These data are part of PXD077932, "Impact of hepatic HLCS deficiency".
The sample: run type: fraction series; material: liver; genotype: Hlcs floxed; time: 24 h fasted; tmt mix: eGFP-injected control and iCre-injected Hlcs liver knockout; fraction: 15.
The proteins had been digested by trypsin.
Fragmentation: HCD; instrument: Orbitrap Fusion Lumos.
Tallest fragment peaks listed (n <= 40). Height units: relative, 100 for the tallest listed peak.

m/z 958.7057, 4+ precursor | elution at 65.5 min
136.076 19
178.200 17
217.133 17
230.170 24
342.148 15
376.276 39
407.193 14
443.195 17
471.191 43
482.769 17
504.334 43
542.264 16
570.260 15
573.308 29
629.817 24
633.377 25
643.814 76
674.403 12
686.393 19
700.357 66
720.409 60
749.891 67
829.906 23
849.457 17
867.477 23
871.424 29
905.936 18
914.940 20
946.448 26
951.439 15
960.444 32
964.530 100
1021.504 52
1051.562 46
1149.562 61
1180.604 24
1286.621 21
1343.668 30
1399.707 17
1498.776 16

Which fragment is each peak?
964.53 is y6, 643.81 is b9^2+, 749.89 is b11^2+, 700.36 is b10^2+, 1149.56 is b8, 720.41 is y4, 1021.50 is b7, 1051.56 is y7, 504.33 is y2, 471.19 is PPM(ox)E internal, 376.28 is y1, 960.44 is b14^2+, 1343.67 is y9, 573.31 is b3, 871.42 is b13-H2O^2+, 633.38 is y3, 230.17 is intact tag, 1180.60 is y8, 867.48 is y5, 829.91 is b12^2+, 1286.62 is b9, 136.08 is Y immonium, 686.39 is b4, 849.46 is b5, 1399.71 is b10, 482.77 is y6^2+, 1498.78 is b11, 951.44 is b14-H2O^2+, 570.26 is PPM(ox)EV internal, 342.15 is PPM(ox) internal

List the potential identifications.
(tmt)-IDDIYGDQHLVC(cam)TC(cam)PPM(ox)EVYESPFSEQK(tmt)
P(correct): 99%

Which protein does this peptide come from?
Glycine dehydrogenase (decarboxylating), mitochondrial (Gldc, Q91W43), residues 994 to 1021.